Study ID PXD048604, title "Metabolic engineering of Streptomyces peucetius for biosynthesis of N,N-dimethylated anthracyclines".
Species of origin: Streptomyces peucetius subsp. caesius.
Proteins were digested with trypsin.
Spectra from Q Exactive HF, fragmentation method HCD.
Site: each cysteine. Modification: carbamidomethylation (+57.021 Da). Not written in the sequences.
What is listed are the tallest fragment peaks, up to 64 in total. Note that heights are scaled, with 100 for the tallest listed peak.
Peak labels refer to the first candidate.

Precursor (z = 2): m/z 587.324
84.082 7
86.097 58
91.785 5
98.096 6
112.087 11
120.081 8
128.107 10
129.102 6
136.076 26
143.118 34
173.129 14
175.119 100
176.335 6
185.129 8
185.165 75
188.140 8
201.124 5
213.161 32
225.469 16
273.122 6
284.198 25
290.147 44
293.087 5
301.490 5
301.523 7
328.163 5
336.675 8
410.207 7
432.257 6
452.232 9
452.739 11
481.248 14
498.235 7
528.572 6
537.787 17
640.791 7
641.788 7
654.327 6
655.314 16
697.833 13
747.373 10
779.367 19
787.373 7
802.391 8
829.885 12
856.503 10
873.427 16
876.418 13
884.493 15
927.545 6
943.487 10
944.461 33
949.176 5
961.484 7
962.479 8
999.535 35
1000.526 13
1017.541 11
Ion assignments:
L/I immonium	86.097
R-NH3 immonium	112.087
F immonium	120.081
y1	175.119
int(IA)	185.129
a2	185.165
b2	213.161
y2-NH3	273.122
b3	284.198
y2	290.147
y5-NH3++	328.163
y5++	336.675
y6++	410.207
y8++	481.248
y9++	537.787
y5-H2O	654.327
y5-NH3	655.314
y6-NH3	802.391
a8	856.503
y7-NH3	873.427
b8	884.493
y8-H2O	943.487
y8-NH3	944.461
y8	961.484
y8 iso1	962.479
b9	999.535
Peptide call: VIAAFPREDR
Estimated probability: 0.99
Close rivals: none
PTMs: none
Molecular formula: C52H84N16O15
Calculated mass: 1172.6302 Da
Explained intensity: 64%
Bond coverage: 7 of 9